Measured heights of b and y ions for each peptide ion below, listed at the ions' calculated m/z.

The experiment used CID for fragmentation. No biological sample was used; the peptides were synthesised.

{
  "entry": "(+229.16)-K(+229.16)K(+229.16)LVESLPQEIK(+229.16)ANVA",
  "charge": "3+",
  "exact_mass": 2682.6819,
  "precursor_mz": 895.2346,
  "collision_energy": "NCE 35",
  "mz": [472.847, 487.298, 529.389, 551.327, 578.923, 587.428, 599.853, 643.444, 656.395, 686.960, 699.911, 731.461, 743.502, 764.433, 792.029, 813.967, 844.545, 856.058, 870.509, 920.579, 944.686, 973.588, 977.121, 1049.138, 1057.770, 1101.646, 1155.750, 1156.839, 1191.269, 1198.699, 1248.290, 1285.881, 1311.783, 1372.913, 1398.815, 1485.997, 1527.858, 1626.926],
  "i": [0.059, 0.012, 0.153, 0.012, 0.165, 0.071, 0.082, 0.482, 0.047, 0.647, 0.035, 0.176, 1.000, 0.047, 0.082, 0.059, 0.200, 0.282, 0.035, 0.247, 0.071, 0.106, 0.129, 0.035, 0.024, 0.059, 0.024, 0.047, 0.035, 0.777, 0.024, 0.047, 0.059, 0.047, 0.082, 0.118, 0.035, 0.024],
  "annotation": ["b2²⁺", "y7²⁺", "b3²⁺", "y8²⁺", "b4²⁺", "b1", "y9²⁺", "b5²⁺", "y10²⁺", "b6²⁺", "y11²⁺", "y5", "b7²⁺", "y12²⁺", "b8²⁺", "y13²⁺", "y6", "b9²⁺", "y14²⁺", "b10²⁺", "b2", "y7", "b11²⁺", "y15²⁺", "b3", "y8", "b12²⁺", "b4", "b13²⁺", "y9", "b14²⁺", "b5", "y10", "b6", "y11", "b7", "y12", "y13"]
}

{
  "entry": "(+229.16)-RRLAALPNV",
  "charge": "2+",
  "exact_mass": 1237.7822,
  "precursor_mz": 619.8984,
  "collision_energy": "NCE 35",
  "mz": [329.182, 386.271, 399.269, 442.266, 455.811, 504.337, 513.303, 542.372, 561.359, 584.340, 797.531, 853.525, 910.615],
  "i": [0.545, 0.091, 0.273, 0.545, 0.818, 0.182, 0.364, 0.364, 1.000, 0.091, 0.091, 0.182, 0.182],
  "annotation": ["y3", "b1", "b5²⁺", "y4", "b6²⁺", "b7²⁺", "y5", "b2", "b8²⁺", "y6", "b5", "y8", "b6"]
}

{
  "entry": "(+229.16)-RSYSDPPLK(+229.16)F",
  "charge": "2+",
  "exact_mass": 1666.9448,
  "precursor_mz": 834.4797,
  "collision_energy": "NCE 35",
  "mz": [386.271, 473.303, 523.344, 636.367, 723.399, 733.481, 751.940, 830.534, 838.426, 1282.688],
  "i": [0.050, 0.010, 0.170, 0.220, 0.070, 0.330, 0.100, 0.050, 1.000, 0.010],
  "annotation": ["b1", "b2", "y2", "b3", "b4", "y4", "b9²⁺", "y5", "b5", "y9"]
}

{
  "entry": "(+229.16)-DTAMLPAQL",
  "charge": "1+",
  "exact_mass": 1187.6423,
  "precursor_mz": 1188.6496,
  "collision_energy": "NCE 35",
  "mz": [345.197, 428.250, 446.245, 517.282, 648.322, 743.412, 761.406, 858.459, 929.496, 1057.555],
  "i": [0.010, 0.020, 0.050, 0.160, 0.470, 0.020, 1.000, 0.030, 0.110, 0.280],
  "annotation": ["b1", "y4", "b2", "b3", "b4", "y7", "b5", "b6", "b7", "b8"]
}

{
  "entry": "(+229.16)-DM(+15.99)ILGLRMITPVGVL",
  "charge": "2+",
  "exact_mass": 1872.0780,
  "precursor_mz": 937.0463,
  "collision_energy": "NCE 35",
  "mz": [345.197, 484.313, 492.233, 522.807, 585.361, 588.328, 605.317, 644.870, 695.393, 698.445, 718.401, 743.920, 764.951, 775.422, 793.454, 821.965, 829.485, 871.499, 888.506, 985.586, 1044.607, 1098.670, 1155.692, 1175.648, 1268.776, 1288.732, 1381.860, 1389.780, 1528.895],
  "i": [0.220, 0.130, 0.030, 0.010, 0.080, 0.010, 0.030, 0.050, 0.150, 0.020, 0.060, 0.040, 0.020, 0.030, 0.270, 0.540, 0.020, 1.000, 0.050, 0.060, 0.020, 0.030, 0.110, 0.010, 0.080, 0.070, 0.030, 0.120, 0.090],
  "annotation": ["b1", "y5", "b2", "b7²⁺", "y6", "b8²⁺", "b3", "b9²⁺", "b10²⁺", "y7", "b4", "b11²⁺", "y14²⁺", "b5", "b12²⁺", "b13²⁺", "y8", "b14²⁺", "b6", "y9", "b7", "y10", "y11", "b8", "y12", "b9", "y13", "b10", "y14"]
}

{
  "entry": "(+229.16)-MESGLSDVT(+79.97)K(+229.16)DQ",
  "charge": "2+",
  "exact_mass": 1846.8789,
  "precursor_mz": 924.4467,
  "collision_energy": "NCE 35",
  "mz": [361.211, 490.253, 507.739, 577.285, 619.361, 634.307, 636.308, 679.824, 744.345, 747.391, 793.899, 800.375, 834.423, 851.412, 899.444, 949.450, 1014.471, 1048.518, 1101.503, 1214.587, 1229.532, 1271.608, 1358.640, 1487.683],
  "i": [0.030, 0.100, 0.030, 0.040, 0.360, 0.050, 0.020, 0.050, 0.050, 0.180, 0.400, 0.130, 0.110, 1.000, 0.190, 0.490, 0.030, 0.120, 0.070, 0.040, 0.020, 0.040, 0.070, 0.010],
  "annotation": ["b1", "b2", "y6²⁺", "b3", "y3", "b4", "y9²⁺", "y10²⁺", "y11²⁺", "b5", "b10²⁺", "y4", "b6", "b11²⁺", "y5", "b7", "y6", "b8", "y7", "y8", "b9", "y9", "y10", "y11"]
}

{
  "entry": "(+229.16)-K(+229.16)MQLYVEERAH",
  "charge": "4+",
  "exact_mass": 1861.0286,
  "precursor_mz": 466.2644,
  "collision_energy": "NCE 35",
  "mz": [156.077, 192.111, 247.461, 256.632, 294.218, 321.154, 359.738, 370.688, 383.215, 423.767, 452.220, 480.309, 512.258, 545.981, 561.841, 569.660, 611.375, 641.300, 675.896, 740.369, 903.432],
  "i": [0.070, 0.010, 0.080, 0.100, 0.020, 0.030, 0.060, 0.090, 0.030, 0.590, 0.080, 1.000, 0.170, 0.250, 0.690, 0.460, 0.290, 0.430, 0.270, 0.220, 0.020],
  "annotation": ["y1", "y3²⁺", "y6³⁺", "y4²⁺", "b1²⁺", "y5²⁺", "b2²⁺", "y6²⁺", "y3", "b3²⁺", "y7²⁺", "b4²⁺", "y4", "b9³⁺", "b5²⁺", "b10³⁺", "b6²⁺", "y5", "b7²⁺", "y6", "y7"]
}

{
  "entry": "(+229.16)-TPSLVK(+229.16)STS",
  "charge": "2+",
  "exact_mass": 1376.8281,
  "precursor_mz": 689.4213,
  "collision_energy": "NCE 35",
  "mz": [331.218, 515.303, 524.316, 542.860, 586.376, 628.387, 636.900, 651.387, 727.455, 750.456, 863.540, 950.572, 1047.625],
  "i": [0.360, 0.050, 0.060, 0.230, 0.170, 0.100, 0.440, 0.160, 0.080, 0.100, 0.050, 0.040, 1.000],
  "annotation": ["b1", "b3", "y8²⁺", "b6²⁺", "b7²⁺", "b4", "b8²⁺", "y4", "b5", "y5", "y6", "y7", "y8"]
}

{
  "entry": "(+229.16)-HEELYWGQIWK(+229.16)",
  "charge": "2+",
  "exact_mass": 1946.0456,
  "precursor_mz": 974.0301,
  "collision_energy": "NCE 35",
  "mz": [367.229, 376.276, 451.234, 496.272, 544.274, 562.355, 572.785, 625.314, 636.814, 675.439, 693.356, 726.398, 738.398, 786.396, 803.498, 860.519, 901.462, 1046.599, 1087.541, 1144.562, 1209.662, 1272.621, 1322.746, 1385.705, 1451.788, 1571.784, 1580.831],
  "i": [0.200, 0.280, 0.010, 0.240, 0.030, 0.650, 0.030, 0.620, 0.030, 0.250, 0.010, 0.010, 0.620, 0.080, 0.150, 1.000, 0.920, 0.800, 0.430, 0.180, 0.660, 0.350, 0.380, 0.390, 0.320, 0.150, 0.230],
  "annotation": ["b1", "y1", "b5²⁺", "b2", "b6²⁺", "y2", "b7²⁺", "b3", "b8²⁺", "y3", "b9²⁺", "y9²⁺", "b4", "b10²⁺", "y4", "y5", "b5", "y6", "b6", "b7", "y7", "b8", "y8", "b9", "y9", "b10", "y10"]
}

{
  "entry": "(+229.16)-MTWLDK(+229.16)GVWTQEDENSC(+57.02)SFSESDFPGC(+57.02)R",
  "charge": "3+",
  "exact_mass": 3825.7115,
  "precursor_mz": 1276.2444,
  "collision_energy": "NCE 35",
  "mz": [376.163, 392.171, 462.258, 489.224, 617.357, 636.292, 644.767, 645.868, 648.338, 695.402, 751.319, 761.422, 788.442, 825.320, 838.351, 838.965, 876.449, 902.995, 947.354, 967.394, 1025.029, 1054.426, 1075.905, 1089.551, 1126.429, 1146.572, 1190.088, 1201.494, 1219.468, 1233.707, 1288.526, 1290.728, 1313.620, 1387.154, 1389.797, 1430.670, 1448.557, 1476.142, 1495.191, 1533.656, 1535.589, 1538.707, 1575.876, 1590.198, 1596.221, 1649.632, 1669.755, 1676.923, 1683.237, 1718.281, 1733.761, 1746.792, 1778.674, 1804.982, 1826.807, 1893.701, 1934.025],
  "i": [0.020, 0.010, 0.020, 0.150, 0.030, 0.490, 0.010, 0.020, 0.060, 0.080, 0.050, 0.020, 0.080, 0.020, 0.140, 0.030, 0.540, 0.080, 0.040, 0.120, 0.560, 0.150, 0.020, 0.170, 0.030, 0.090, 0.120, 0.170, 0.030, 0.120, 0.100, 0.040, 0.070, 0.080, 0.140, 0.050, 0.060, 0.380, 0.140, 0.080, 0.090, 0.070, 0.060, 0.030, 1.000, 0.070, 0.230, 0.130, 0.040, 0.020, 0.120, 0.010, 0.210, 0.020, 0.070, 0.030, 0.010],
  "annotation": ["y6²⁺", "y3", "b2", "y4", "b6²⁺", "y5", "y11²⁺", "b7²⁺", "b3", "b8²⁺", "y6", "b4", "b9²⁺", "y14²⁺", "y7", "b10²⁺", "b5", "b11²⁺", "y16²⁺", "y8", "b13²⁺", "y9", "y18²⁺", "b14²⁺", "y19²⁺", "b15²⁺", "b16²⁺", "y10", "y20²⁺", "b6", "y11", "b7", "b18²⁺", "b19²⁺", "b8", "b20²⁺", "y12", "y23²⁺", "b21²⁺", "y24²⁺", "y13", "b22²⁺", "b9", "y25²⁺", "b23²⁺", "y14", "b24²⁺", "b10", "y26²⁺", "b25²⁺", "y27²⁺", "b26²⁺", "y15", "b11", "b27²⁺", "y16", "b12"]
}

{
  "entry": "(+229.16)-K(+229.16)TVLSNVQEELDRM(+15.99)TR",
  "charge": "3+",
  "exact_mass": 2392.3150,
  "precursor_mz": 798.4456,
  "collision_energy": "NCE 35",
  "mz": [290.155, 551.355, 579.303, 587.428, 664.919, 688.476, 703.838, 729.440, 747.354, 787.544, 908.017, 1110.109, 1815.026],
  "i": [0.250, 0.500, 0.250, 0.500, 0.500, 0.250, 0.250, 0.500, 0.250, 0.250, 1.000, 0.500, 0.250],
  "annotation": ["y4²⁺", "b6²⁺", "y4", "b1", "b8²⁺", "b2", "y11²⁺", "b9²⁺", "y12²⁺", "b3", "b12²⁺", "b15²⁺", "b12"]
}

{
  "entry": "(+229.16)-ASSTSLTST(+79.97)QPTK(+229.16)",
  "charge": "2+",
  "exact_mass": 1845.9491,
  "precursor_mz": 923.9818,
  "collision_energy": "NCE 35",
  "mz": [301.207, 376.276, 388.239, 475.271, 477.323, 574.376, 576.319, 636.326, 663.351, 686.850, 702.435, 730.366, 773.882, 776.435, 877.483, 883.449, 964.515, 970.481, 1071.528, 1145.529, 1184.613, 1271.645, 1273.587, 1372.692, 1459.724, 1471.688, 1546.756],
  "i": [0.040, 0.240, 0.040, 0.040, 0.050, 1.000, 0.100, 0.010, 0.110, 0.090, 0.560, 0.010, 0.020, 0.200, 0.360, 0.670, 0.170, 0.040, 0.120, 0.010, 0.040, 0.040, 0.290, 0.020, 0.040, 0.040, 0.020],
  "annotation": ["b1", "y1", "b2", "b3", "y2", "y3", "b4", "y9²⁺", "b5", "y10²⁺", "y4", "y11²⁺", "y12²⁺", "b6", "b7", "y5", "b8", "y6", "y7", "b9", "y8", "y9", "b10", "y10", "y11", "b12", "y12"]
}